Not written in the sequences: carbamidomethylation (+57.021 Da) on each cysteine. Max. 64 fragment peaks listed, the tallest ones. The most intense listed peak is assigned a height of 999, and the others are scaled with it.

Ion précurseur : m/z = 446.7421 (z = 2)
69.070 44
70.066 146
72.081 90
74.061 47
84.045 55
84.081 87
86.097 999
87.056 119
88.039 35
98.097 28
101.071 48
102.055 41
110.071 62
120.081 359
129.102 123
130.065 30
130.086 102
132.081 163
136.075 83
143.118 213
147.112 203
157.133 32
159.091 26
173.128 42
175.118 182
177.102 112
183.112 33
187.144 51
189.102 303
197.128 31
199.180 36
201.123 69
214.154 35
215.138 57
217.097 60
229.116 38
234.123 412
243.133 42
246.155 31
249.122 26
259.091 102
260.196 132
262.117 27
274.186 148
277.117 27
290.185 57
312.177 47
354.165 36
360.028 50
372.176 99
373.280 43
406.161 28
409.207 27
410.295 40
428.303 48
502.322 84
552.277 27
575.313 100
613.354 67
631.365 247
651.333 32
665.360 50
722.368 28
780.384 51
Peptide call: KM(+15.99)DELLK [outside chance, 35%]; alternatively KM(+15.99)DEILK [outside chance, 35%]; alternatively another sequence or form [outside chance, 30%]
Measured neutral mass: 891.470 Da
Peak identities, taking the likeliest candidate:
69.070 44 = unknown
70.066 146 = unknown
72.081 90 = unknown
74.061 47 = unknown
84.045 55 = imm. E-H2O
84.081 87 = imm. K-NH3
86.097 999 = imm. L/I
87.056 119 = unknown
88.039 35 = imm. D
98.097 28 = unknown
101.071 48 = unknown
102.055 41 = imm. E
110.071 62 = unknown
120.081 359 = unknown
129.102 123 = y1-H2O
130.065 30 = unknown
130.086 102 = y1-NH3
132.081 163 = unknown
136.075 83 = unknown
143.118 213 = unknown
147.112 203 = y1
157.133 32 = unknown
159.091 26 = unknown
173.128 42 = unknown
175.118 182 = unknown
177.102 112 = unknown
183.112 33 = unknown
187.144 51 = unknown
189.102 303 = unknown
197.128 31 = unknown
199.180 36 = unknown
201.123 69 = unknown
214.154 35 = unknown
215.138 57 = unknown
217.097 60 = unknown
229.116 38 = unknown
234.123 412 = unknown
243.133 42 = unknown
246.155 31 = unknown
249.122 26 = unknown
259.091 102 = unknown
260.196 132 = y2
262.117 27 = unknown
274.186 148 = unknown
277.117 27 = unknown
290.185 57 = unknown
312.177 47 = unknown
354.165 36 = unknown
360.028 50 = unknown
372.176 99 = unknown
373.280 43 = y3
406.161 28 = unknown
409.207 27 = unknown
410.295 40 = unknown
428.303 48 = unknown
502.322 84 = y4
552.277 27 = unknown
575.313 100 = unknown
613.354 67 = unknown
631.365 247 = unknown
651.333 32 = unknown
665.360 50 = unknown
722.368 28 = unknown
780.384 51 = unknown

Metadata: organism=Mus musculus. The sample: genotype: wild type. Digestion was done with trypsin. Mass spectrometer: Q Exactive Plus. Fragmentation method: HCD.